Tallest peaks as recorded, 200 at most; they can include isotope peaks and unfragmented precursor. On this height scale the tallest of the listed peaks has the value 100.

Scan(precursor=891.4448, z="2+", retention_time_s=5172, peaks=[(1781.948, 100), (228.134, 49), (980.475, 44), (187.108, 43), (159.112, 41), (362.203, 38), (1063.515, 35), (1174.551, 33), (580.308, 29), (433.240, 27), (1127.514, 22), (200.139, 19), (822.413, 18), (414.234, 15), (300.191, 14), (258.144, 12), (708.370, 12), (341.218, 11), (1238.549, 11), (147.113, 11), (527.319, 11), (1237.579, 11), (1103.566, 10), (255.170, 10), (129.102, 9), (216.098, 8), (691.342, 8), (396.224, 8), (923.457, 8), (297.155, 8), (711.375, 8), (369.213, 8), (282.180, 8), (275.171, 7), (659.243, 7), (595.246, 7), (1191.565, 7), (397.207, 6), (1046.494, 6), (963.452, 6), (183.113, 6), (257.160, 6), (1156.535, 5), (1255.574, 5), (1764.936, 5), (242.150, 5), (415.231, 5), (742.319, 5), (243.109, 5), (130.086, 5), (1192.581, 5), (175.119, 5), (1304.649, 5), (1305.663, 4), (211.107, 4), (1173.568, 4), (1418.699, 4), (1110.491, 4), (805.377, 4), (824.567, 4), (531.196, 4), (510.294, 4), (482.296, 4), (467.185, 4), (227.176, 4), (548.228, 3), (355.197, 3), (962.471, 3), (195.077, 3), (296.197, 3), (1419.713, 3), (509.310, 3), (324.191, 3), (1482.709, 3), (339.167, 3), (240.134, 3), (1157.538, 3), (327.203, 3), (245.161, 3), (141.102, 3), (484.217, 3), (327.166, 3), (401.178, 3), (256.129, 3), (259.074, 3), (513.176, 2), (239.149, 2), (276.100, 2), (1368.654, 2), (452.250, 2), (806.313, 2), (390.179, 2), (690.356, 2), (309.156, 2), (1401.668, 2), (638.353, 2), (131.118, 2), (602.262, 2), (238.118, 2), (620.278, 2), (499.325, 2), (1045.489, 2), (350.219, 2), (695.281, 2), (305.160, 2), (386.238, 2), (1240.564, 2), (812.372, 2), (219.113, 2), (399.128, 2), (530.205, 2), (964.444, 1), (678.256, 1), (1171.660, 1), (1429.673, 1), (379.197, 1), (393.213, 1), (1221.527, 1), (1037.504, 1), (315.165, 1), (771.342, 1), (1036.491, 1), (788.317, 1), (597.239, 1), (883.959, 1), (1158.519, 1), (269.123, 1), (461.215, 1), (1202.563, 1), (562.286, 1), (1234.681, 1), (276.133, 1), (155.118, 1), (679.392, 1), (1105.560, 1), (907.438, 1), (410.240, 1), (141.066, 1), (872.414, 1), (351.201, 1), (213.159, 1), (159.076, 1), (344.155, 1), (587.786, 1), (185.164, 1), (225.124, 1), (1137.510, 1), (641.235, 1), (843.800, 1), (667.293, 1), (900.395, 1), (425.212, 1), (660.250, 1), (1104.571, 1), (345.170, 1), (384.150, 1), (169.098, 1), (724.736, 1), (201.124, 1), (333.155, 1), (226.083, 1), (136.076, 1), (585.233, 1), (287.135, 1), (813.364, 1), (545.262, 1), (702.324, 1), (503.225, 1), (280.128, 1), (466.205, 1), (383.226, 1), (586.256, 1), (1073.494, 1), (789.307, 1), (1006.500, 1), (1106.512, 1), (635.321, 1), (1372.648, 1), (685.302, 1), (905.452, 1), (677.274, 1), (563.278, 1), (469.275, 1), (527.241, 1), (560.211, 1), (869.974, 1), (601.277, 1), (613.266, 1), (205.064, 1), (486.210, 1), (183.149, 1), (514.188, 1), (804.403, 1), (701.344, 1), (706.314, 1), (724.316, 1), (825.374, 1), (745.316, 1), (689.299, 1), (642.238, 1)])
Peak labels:
ion	m/z
y1	147.113
y2	275.171
y3	362.203
y4	433.240
y5	580.308
y6	708.370
y7	822.413
y8	923.457
y9	980.475
y10	1127.514
y11	1255.574
y12	1368.654
y13	1482.709
b2	187.108
b3	300.191
b4	414.234
b5	527.319
y1-H2O	129.102
y1-NH3	130.086
y2-H2O	257.160
y2-NH3	258.144
y4-H2O	415.231
y5-NH3	563.278
y6-H2O	690.356
y6-NH3	691.342
y7-H2O	804.403
y7-NH3	805.377
y8-H2O	905.452
y9-H2O	962.471
y9-NH3	963.452
y10-CH4SO	1063.515
y10-NH3	1110.491
y11-NH3	1238.549
y13-CH4SO	1418.699
b2-H2O	169.098
b3-H2O	282.180
b4-H2O	396.224
b4-NH3	397.207
b5-H2O	509.310
b5-NH3	510.294
b6-NH3	638.353
a2	159.112
a4	386.238
a5	499.325
GT-H2O internal	141.066
GT internal	159.076
VI-CO internal	185.164
IN-CO internal	200.139
M[+15.9949]G internal	205.064
VI internal	213.159
TN internal	216.098
FA internal	219.113
IN internal	228.134
LQ internal	242.150
NQ internal	243.109
ASQ-H2O internal	269.123
QM[+15.9949] internal	276.100
QF internal	276.133
ASQ internal	287.135
VIN internal	327.203
INL internal	341.218
TNQ internal	344.155
NQF internal	390.179
GTNQ internal	401.178
NQFA internal	461.215
INLQ internal	469.275
NLQM[+15.9949] internal	503.225
y13-CH4SO 13C	1419.713
Assignment: SVINLQM[+15.9949]GTNQFASQK
Confidence: 99%
Molecular formula: C75H124N22O26S
Calculated monoisotopic mass: 1780.8778 Da
Error: -1.5 ppm
Bond coverage: 14 of 15
Taxon: Schistosoma mansoni
Precursor neutral mass: 1780.875 Da
Order taken from the database: S1-V2

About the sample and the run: The sample was prepared from Schistosoma mansoni. Experimental condition: material: male posterior third (back end); time: adult, 45 days after mouse infection; sex: male. Proteins were cut into peptides with trypsin.